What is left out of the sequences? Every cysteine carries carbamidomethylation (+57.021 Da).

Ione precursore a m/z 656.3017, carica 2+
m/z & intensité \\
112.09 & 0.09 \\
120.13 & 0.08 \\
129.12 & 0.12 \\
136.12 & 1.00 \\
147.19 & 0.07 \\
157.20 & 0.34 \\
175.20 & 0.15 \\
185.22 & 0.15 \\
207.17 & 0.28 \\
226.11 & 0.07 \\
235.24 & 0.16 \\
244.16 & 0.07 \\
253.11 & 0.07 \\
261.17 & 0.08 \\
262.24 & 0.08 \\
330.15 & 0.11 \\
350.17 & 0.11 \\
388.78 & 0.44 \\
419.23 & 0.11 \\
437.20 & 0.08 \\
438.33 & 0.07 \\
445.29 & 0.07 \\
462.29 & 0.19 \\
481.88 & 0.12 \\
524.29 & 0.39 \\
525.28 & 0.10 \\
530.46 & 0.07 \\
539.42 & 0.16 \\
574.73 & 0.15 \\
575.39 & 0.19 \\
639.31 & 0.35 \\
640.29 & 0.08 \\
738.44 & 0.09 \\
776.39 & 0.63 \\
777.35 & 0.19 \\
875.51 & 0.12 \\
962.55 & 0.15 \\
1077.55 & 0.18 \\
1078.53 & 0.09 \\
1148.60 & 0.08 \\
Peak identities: y1 (175.20), y2 (262.24), y4 (524.29), y5 (639.31), y6 (776.39), y6++ (388.78), y7 (875.51), y8 (962.55), y8++ (481.88), y9 (1077.55), y9++ (539.42), y10 (1148.60), y10++ (574.73), b2 (235.24), b3 (350.17), b4 (437.20), y1-H2O (157.20), y2-H2O (244.16), y9-H2O++ (530.46), b4-H2O (419.23), a2 (207.17), y4 isotope (525.28), y5 isotope (640.29), y6 isotope (777.35), y9 isotope (1078.53)
Rank 1: YADSVHDYVSR (prob. 0.99)
Mods: none
Calculated monoisotopic mass: 1310.5891 Da
Precursor mass error: -0.2 ppm
Share of listed intensity explained: 66%
Bonds covered: 9 of 10
Organism: Escherichia coli
Residues the ladder does not order: Y8-V9

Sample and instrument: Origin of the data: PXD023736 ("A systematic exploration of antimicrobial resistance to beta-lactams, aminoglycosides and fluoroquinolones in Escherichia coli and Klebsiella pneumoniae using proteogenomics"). Species: Escherichia coli. Experimental condition: material: cell pellet; medium: Mueller-Hinton II broth; time: overnight culture. The digestion used trypsin. Instrument used: Orbitrap Fusion Lumos. Fragmentation used: HCD. MS2 resolution: low (0.5 m/z tolerance).